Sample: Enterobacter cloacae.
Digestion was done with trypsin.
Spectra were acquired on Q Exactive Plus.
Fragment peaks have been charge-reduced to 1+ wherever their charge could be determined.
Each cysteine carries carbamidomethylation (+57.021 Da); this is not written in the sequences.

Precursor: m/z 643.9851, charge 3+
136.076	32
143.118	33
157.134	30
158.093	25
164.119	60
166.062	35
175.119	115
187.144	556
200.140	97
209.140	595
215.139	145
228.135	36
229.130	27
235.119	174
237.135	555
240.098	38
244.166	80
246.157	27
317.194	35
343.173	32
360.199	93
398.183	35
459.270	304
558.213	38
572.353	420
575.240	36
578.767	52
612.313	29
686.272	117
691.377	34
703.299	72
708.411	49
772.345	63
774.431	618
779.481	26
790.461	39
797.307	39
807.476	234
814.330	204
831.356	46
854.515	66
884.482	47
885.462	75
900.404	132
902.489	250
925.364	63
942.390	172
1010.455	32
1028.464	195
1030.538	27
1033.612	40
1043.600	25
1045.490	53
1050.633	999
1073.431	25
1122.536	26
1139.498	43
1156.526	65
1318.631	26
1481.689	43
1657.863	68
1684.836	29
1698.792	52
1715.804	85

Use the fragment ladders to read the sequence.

The uncharged mass of the precursor at m/z 643.9851 (3+) is 1928.933 Da.

The y series is read from the C-terminus and starts from water plus a proton (19.018):
y1 175.119: +156.101 = R
y2 246.157: +71.038 = A
y3 360.199: +114.042 = N
y4 459.270: +99.071 = V
y5 572.353: +113.083 = L/I
y7 774.431: +202.078 = a gap, perhaps A + M, or D + S, or T + T
y8 902.489: +128.058 = Q
y9 1030.538: +128.049 = Q
y11 1318.631: +288.093 = a gap, perhaps C(+57.02) + Q
y12 1481.689: +163.058 = Y
y14 1715.804: +234.115 = a gap, perhaps A + Y, or F + S, or H + P
Last y ion to whole peptide (MH+): 214.14 = a gap, perhaps L/I + T

b ladder as read from the N-terminus, with a proton (1.007) as the base:
b2 215.139: +214.132 = a gap, perhaps L/I + T
b(n) 612.313: +397.174 = residues left unassigned
b(n) 772.345: +160.032 = C(+57.02)
b(n) 900.404: +128.059 = Q
b(n) 1028.464: +128.060 = Q
b(n) 1156.526: +128.062 = Q

Together the steps give [214.132 Da][234.115 Da]YCQQQ[202.078 Da]LVNAR, with each open stretch written as its mass. Mass does not tell L from I, so L stands for either.

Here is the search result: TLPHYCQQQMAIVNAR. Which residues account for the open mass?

Gap 214.132 -> TL (214.132)
Gap 234.115 -> PH (234.112)
Gap 202.078 -> MA (202.078)
The peptide's calculated mass is 1928.935 Da.

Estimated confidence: 0.99
Matched peaks: 175.119 = y1, 246.157 = y2, 360.199 = y3, 459.270 = y4, 572.353 = y5, 774.431 = y7, 902.489 = y8, 1030.538 = y9, 1318.631 = y11, 1481.689 = y12, 1715.804 = y14, 215.139 = b2, 612.313 = b5, 772.345 = b6, 900.404 = b7, 1028.464 = b8, 1156.526 = b9, 578.767 = b9^2+, 158.093 = y1-NH3, 229.130 = y2-NH3, 343.173 = y3-NH3, 885.462 = y8-NH3, 1698.792 = y14-NH3, 1010.455 = b8-H2O, 1139.498 = b9-NH3, 187.144 = a2, 235.119 = internal PH, 398.183 = internal PHY, 558.213 = internal PHYC, 686.272 = internal PHYCQ, 814.330 = internal PHYCQQ, 136.076 = imm(Y)